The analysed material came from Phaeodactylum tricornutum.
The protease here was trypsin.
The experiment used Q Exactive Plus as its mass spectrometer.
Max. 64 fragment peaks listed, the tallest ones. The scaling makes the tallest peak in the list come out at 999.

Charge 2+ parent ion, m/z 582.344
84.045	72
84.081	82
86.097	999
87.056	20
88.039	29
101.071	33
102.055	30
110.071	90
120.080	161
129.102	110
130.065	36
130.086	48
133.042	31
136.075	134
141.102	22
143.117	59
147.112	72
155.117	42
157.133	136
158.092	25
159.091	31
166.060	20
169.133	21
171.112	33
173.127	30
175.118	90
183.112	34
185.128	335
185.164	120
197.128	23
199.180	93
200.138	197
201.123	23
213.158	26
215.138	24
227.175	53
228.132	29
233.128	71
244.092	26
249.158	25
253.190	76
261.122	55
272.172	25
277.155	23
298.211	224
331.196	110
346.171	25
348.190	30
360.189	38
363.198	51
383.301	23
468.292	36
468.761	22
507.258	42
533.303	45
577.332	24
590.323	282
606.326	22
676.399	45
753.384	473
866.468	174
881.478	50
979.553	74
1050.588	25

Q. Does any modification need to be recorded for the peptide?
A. Modifications to report: none.

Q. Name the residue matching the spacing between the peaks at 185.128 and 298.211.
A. Gap: 113.083 | Match: leucine or isoleucine (L/I) | Residue mass: 113.084

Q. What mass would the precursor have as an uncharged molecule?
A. It is 1162.673 Da, since (m/z − 1.00728) × 2 gives that value.

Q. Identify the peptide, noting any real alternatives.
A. LALLYGGITSR
Probability correct: 0.99

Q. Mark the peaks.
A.
imm(L/I)	86.10
imm(Y)	136.08
int GI-CO	143.12
a2	157.13
y1-NH3	158.09
int GI	171.11
y1	175.12
b2	185.13
int IT-H2O	197.13
int LL-CO	199.18
int IT	215.14
int LL	227.18
int GGI	228.13
int LY-CO	249.16
int LY	277.16
b3	298.21
y3-NH3	346.17
y3	363.20
y5	533.30
y6	590.32
y7	753.38
y8	866.47
y9	979.55
y10	1050.59

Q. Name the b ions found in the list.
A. b2 and b3.

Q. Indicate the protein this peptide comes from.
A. Ribosomal protein S4 (rps4, F1DGN7), residues 88 to 98.

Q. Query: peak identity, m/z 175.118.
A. m/z 175.118 is y1: the last residue (R), charge 1+.